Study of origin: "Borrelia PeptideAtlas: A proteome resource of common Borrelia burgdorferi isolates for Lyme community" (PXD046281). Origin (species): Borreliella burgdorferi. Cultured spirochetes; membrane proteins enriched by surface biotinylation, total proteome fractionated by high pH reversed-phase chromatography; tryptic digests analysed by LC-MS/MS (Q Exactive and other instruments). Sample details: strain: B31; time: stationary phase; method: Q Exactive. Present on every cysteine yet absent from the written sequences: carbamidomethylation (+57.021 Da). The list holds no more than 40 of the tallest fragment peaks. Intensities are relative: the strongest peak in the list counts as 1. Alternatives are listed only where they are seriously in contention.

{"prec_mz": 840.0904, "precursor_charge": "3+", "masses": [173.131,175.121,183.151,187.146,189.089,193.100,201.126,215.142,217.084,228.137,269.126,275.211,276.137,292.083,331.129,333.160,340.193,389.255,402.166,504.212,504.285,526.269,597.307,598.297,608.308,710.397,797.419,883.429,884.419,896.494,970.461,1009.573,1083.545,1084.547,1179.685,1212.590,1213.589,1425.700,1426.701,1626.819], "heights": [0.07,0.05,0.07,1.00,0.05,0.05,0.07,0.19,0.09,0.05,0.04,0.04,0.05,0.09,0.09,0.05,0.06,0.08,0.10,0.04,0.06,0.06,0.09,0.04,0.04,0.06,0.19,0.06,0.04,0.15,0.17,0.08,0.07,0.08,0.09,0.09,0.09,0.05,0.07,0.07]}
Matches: unknown
Precursor neutral mass: 2517.249 Da